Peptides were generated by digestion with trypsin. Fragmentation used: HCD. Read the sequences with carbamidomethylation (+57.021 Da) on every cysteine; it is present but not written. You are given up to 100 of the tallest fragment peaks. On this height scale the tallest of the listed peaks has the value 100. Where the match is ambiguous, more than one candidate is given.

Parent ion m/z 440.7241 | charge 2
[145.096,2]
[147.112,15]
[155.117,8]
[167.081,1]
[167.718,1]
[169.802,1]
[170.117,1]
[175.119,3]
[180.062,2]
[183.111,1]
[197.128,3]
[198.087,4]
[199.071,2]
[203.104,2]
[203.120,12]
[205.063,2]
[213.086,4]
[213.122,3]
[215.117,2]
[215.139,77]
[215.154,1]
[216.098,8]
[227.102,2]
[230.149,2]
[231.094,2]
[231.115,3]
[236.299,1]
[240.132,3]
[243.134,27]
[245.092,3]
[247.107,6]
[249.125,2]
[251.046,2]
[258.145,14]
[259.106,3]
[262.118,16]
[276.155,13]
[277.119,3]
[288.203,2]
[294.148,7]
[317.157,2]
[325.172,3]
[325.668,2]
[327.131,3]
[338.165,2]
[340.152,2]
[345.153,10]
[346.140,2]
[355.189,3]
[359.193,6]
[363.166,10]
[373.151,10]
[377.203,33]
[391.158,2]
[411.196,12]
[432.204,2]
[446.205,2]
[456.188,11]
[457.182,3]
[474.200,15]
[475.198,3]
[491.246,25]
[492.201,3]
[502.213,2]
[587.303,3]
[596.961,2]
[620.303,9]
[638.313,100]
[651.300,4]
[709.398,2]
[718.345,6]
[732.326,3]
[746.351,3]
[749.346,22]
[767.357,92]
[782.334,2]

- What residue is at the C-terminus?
  K, that is, lysine.

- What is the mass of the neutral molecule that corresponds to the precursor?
  879.434 Da, the result of (m/z minus 1.00728) times 2.

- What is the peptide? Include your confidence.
    IEFNTEK, probability 99%

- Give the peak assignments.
  638.31,y5
767.36,y6
215.14,a2
377.20,y3
243.13,b2
491.25,y4
749.35,y6-H2O
262.12,internal FN
147.11,y1
258.15,y2-H2O
276.16,y2
363.17,internal FNT
373.15,internal EFN-H2O
345.15,internal FNT-H2O
620.30,y5-H2O
216.10,internal NT
359.19,y3-H2O
198.09,internal NT-H2O
277.12,internal EF
259.11,internal EF-H2O
391.16,internal EFN
249.13,internal EF-CO

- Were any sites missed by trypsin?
  None present.

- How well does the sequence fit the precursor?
  The calculated value is m/z 440.7242, and the resulting error is -0.2 ppm.

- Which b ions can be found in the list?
  b2.